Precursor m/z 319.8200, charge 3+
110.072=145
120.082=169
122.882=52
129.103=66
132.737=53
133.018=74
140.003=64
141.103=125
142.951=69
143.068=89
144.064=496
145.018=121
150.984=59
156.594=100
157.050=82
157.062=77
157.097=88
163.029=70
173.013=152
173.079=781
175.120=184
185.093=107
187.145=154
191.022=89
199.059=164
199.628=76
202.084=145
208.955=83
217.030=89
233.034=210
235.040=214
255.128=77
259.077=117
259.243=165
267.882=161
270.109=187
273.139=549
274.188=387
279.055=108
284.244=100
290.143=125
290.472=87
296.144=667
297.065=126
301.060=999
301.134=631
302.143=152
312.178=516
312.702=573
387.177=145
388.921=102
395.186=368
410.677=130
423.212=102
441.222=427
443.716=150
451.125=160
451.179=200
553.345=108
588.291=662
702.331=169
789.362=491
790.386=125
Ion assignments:
* 175.120 = y1
* 312.178 = y2
* 156.594 = y2++
* 441.222 = y3
* 588.291 = y4
* 702.331 = y5
* 789.362 = y6
* 395.186 = y6++
* 443.716 = y7++
* 296.144 = y7+++
* 423.212 = y3-H2O
* 141.103 = a2
* 110.072 = immonium H
* 120.082 = immonium F
Call: APSNFEHR (strong)
Modifications: none
Chemical formula: C41H60N14O13
Mass error: -8.6 ppm
Intensity explained: 32%
Source protein: Serine/threonine-protein kinase PAK 4 (PAK4, O96013)
Protein positions: 13-20
Taxon: Homo sapiens
Observed mass: 956.438 Da
Order not shown by the fragments: none

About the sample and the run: Species: Homo sapiens. The technique used to fragment the peptides was HCD.